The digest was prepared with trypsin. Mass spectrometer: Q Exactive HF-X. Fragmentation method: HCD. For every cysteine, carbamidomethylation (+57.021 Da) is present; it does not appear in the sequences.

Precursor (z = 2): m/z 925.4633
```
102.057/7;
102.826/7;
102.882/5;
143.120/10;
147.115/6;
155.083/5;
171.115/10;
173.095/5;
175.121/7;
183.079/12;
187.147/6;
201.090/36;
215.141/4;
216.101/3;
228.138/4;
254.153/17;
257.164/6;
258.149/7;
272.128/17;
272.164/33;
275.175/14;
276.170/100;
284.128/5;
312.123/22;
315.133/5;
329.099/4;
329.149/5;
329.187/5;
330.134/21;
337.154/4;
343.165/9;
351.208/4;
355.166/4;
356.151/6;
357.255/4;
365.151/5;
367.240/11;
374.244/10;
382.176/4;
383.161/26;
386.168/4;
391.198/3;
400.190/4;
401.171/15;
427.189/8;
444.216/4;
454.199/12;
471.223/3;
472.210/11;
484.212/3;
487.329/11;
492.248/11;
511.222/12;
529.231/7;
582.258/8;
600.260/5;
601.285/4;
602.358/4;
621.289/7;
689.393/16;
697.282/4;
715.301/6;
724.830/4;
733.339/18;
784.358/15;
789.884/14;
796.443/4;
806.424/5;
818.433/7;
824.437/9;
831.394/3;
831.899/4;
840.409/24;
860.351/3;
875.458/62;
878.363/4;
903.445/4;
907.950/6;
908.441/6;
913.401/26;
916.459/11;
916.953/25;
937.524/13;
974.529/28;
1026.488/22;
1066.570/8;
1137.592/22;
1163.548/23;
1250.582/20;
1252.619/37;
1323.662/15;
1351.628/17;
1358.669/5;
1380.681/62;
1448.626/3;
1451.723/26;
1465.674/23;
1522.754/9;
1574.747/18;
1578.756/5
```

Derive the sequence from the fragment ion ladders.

The precursor sits at m/z 925.4633 with charge 2+, so the neutral mass is 1848.912 Da.

Starting from water plus a proton (19.018), the y series reads from the C-terminus:
y1 175.121: +156.103 = R
y2 276.170: +101.049 = T
y3 391.198: +115.028 = D
y4 492.248: +101.050 = T
y5 621.289: +129.041 = E
y6 784.358: +163.069 = Y
y7 913.401: +129.043 = E
y8 1026.488: +113.087 = L/I
y9 1163.548: +137.060 = H
y10 1250.582: +87.034 = S
y11 1351.628: +101.046 = T
y12 1465.674: +114.046 = N
y13 1578.756: +113.082 = L/I
Gap between the last y ion and the whole peptide (MH+): 271.16 = residues not identified by this step

b series, reading in from the N-terminus, initial value a proton (1.007):
b2 171.115: +170.108 = maybe A + V, or G + L/I; order not shown
b3 272.164: +101.049 = T
b? 824.437: +552.273 = residues not identified by this step
b? 937.524: +113.087 = L/I
b? 1066.570: +129.046 = E
b? 1358.669: +292.099 = maybe E + Y; order not shown
b? 1574.747: +216.078 = maybe D + T, or E + S; order not shown
Gap between the last b ion and the whole peptide (MH+, less water): 257.16 = maybe R + T; order not shown

From these steps alone: <170.108>TLNTSHLEYETDTR. L is written for L/I.

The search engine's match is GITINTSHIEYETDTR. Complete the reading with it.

The gap of 170.108 is GI, calculated 170.106.
Calculated mass 1848.885 Da; observed 1848.912 Da.

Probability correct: 0.99
Ions assigned: Imm-E = 102.057, a2 = 143.120, b2 = 171.115, y1 = 175.121, internal IT-CO = 187.147, internal IT = 215.141, internal NT = 216.101, internal IN = 228.138, b3-H2O = 254.153, b3 = 272.164, y2 = 276.170, internal TIN = 329.187, b4-H2O = 367.240, y3 = 391.198, y4 = 492.248, y5 = 621.289, y12-NH3++ = 724.830, y12++ = 733.339, y6 = 784.358, y13++ = 789.884, a8 = 796.443, b8-H2O = 806.424, b8 = 824.437, y14-NH3++ = 831.899, y14++ = 840.409, y7 = 913.401, parent-H2O++ = 916.459, parent-NH3++ = 916.953, b9 = 937.524, y8 = 1026.488, b10 = 1066.570, y9 = 1163.548, y10 = 1250.582, y11 = 1351.628, b12 = 1358.669, y12 = 1465.674, b14 = 1574.747, y13 = 1578.756
Likely also present: EAEAAGADYVGESDLVQK, 2+, precursor 926.44. Ions: y1 = 147.115, b2 = 201.090, y2 = 275.175, b3 = 330.134, y3 = 374.244, b4 = 401.171, b5 = 472.210, y4 = 487.329, b6 = 529.231, y5 = 602.358, y6 = 689.393, b8 = 715.301, y7 = 818.433, y8 = 875.458, b9 = 878.363, y9 = 974.529, y10 = 1137.592, y11 = 1252.619, y12 = 1323.662, y13 = 1380.681, y14 = 1451.723, y15 = 1522.754